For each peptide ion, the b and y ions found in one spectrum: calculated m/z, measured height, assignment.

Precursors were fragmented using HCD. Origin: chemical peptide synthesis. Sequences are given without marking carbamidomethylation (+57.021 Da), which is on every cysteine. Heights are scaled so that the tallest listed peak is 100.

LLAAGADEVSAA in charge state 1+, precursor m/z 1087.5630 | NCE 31
[927.478] 20 b10
[840.446] 32 b9
[741.378] 100 b8
[612.335] 48 b7
[497.308] 42 b6
[426.271] 31 b5
[369.250] 22 b4
[298.213] 83 b3
[227.175] 43 b2

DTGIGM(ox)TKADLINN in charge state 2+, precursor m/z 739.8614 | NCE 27
[1346.662] 4 b13
[1262.641] 3 y12
[1232.619] 43 b12
[1205.620] 2 y11
[1119.535] 40 b11
[1092.535] 36 y10
[1035.514] 6 y9
[1006.451] 16 b10
[891.424] 5 b9
[888.479] 8 y8
[820.387] 3 b8
[787.431] 4 y7
[692.292] 5 b7
[673.835] 6 b13++
[659.336] 2 y6
[631.824] 3 y12++
[616.813] 6 b12++
[603.313] 3 y11++
[591.244] 5 b6
[560.271] 17 b11++
[546.771] 2 y10++
[503.729] 7 b10++
[473.272] 2 y4
[444.209] 5 b5
[387.187] 15 b4
[360.188] 13 y3
[274.103] 23 b3
[247.104] 100 y2
[217.082] 8 b2
[133.061] 20 y1

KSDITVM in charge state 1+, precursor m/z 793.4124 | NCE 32
[644.361] 90 b6
[545.293] 62 b5
[444.245] 81 b4
[350.174] 5 y3
[331.161] 100 b3
[249.127] 11 y2
[216.134] 16 b2
[150.058] 4 y1

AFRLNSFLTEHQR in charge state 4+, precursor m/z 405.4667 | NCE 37
[930.479] 3 y7
[783.411] 33 y6
[689.373] 6 b6
[670.327] 100 y5
[602.341] 13 b5
[569.279] 46 y4
[488.298] 11 b4
[440.236] 76 y3
[392.209] 7 y6++
[375.214] 23 b3
[335.667] 23 y5++
[303.178] 31 y2
[220.622] 28 y3++
[219.113] 5 b2
[188.111] 4 b3++
[175.119] 46 y1

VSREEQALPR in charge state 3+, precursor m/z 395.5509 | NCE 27
[800.390] 10 b7
[729.353] 6 b6
[601.294] 10 b5
[584.352] 4 y5
[543.289] 100 y9++
[499.773] 10 y8++
[472.251] 2 b4
[456.293] 31 y4
[400.698] 2 b7++
[385.256] 15 y3
[365.180] 4 b6++
[301.151] 2 b5++
[272.172] 32 y2
[193.132] 1 y3++
[187.108] 2 b2
[175.119] 6 y1

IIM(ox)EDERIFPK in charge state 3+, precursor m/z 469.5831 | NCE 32
[1180.567] 2 y9
[1033.531] 16 y8
[1016.508] 3 b8
[904.489] 11 y7
[903.424] 5 b7
[789.462] 13 y6
[660.419] 5 y5
[647.329] 46 y10++
[590.787] 82 y9++
[517.269] 14 y8++
[508.758] 3 b8++
[504.318] 1 y4
[452.748] 5 y7++
[452.216] 6 b7++
[395.235] 42 y6++
[391.234] 12 y3
[374.211] 3 b3
[330.713] 2 y5++
[244.166] 100 y2
[227.175] 17 b2
[147.113] 26 y1

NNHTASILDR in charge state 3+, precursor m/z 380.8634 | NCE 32
[775.431] 4 y7
[674.383] 4 y6
[625.269] 7 b6
[603.346] 12 y5
[538.237] 5 b5
[516.314] 15 y4
[467.200] 8 b4
[403.230] 100 y3
[366.152] 9 b3
[290.146] 34 y2
[234.104] 2 b4++
[202.119] 4 y3++
[175.119] 52 y1

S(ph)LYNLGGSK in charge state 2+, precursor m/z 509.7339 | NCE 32
[851.462] 12 y8
[738.378] 100 y7
[575.315] 79 y6
[461.272] 34 y5
[444.153] 2 b3
[369.693] 8 y7++
[348.188] 35 y4
[291.166] 7 y3
[281.090] 3 b2
[234.145] 5 y2
[147.113] 6 y1